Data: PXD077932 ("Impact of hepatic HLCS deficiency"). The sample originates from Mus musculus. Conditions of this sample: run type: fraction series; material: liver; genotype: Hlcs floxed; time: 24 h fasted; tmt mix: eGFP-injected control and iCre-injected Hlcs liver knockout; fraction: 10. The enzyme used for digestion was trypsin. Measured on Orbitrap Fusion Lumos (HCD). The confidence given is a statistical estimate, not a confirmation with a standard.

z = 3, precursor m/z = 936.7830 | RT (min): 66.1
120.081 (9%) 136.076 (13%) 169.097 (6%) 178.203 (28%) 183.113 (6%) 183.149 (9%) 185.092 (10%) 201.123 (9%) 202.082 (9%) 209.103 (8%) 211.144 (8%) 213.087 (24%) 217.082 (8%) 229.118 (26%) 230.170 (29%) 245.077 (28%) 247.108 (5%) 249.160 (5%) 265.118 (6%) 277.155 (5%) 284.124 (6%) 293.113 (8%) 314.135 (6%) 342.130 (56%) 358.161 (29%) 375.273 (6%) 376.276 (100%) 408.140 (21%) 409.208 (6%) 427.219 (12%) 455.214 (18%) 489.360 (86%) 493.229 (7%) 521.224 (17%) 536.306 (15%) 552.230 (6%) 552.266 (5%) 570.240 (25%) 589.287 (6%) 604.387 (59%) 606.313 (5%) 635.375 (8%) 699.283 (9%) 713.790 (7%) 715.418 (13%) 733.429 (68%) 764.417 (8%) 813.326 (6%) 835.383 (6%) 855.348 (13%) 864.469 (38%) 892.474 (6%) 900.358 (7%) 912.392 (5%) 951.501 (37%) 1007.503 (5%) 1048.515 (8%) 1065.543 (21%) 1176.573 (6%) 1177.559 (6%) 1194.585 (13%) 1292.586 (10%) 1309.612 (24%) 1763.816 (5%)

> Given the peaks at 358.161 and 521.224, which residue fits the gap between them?
That is a gap of 163.063, so it matches tyrosine (Y) (residue mass 163.063).

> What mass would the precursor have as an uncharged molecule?
2807.327 Da, found by subtracting 1.00728 from the m/z and multiplying the difference by 3.

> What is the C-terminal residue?
Lysine [K].

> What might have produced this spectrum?
LDEYLNSPLPDEIDENSMEDIK[+229.1629], probability 0.99

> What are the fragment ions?
136.076: imm. Y, 183.149: PL-CO internal, 185.092: SP internal, 201.123: a2, 202.082: NS internal, 211.144: PL internal, 213.087: PD internal, 217.082: DE-CO internal, 229.118: b2, 230.170: cleaved tag, 245.077: DE internal, 249.160: YL-CO internal, 265.118: EY-CO internal, 277.155: YL internal, 293.113: EY internal, 342.130: PDE internal, 358.161: b3, 376.276: y1, 408.140: DEY internal, 455.214: LPDE internal, 489.360: y2, 493.229: a4, 521.224: b4, 552.266: PLPDE internal, 570.240: PDEID internal, 589.287: y8-NH3 2+, 604.387: y3, 699.283: PDEIDE internal, 715.418: y4-H2O, 733.429: y4, 835.383: b7, 864.469: y5, 951.501: y6, 1048.515: y7-NH3, 1065.543: y7, 1176.573: y8-H2O, 1177.559: y8-NH3, 1194.585: y8, 1292.586: y9-NH3, 1309.612: y9, 1763.816: y13

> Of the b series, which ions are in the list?
b2, b3, b4 and b7.

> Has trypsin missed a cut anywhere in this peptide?
None were missed.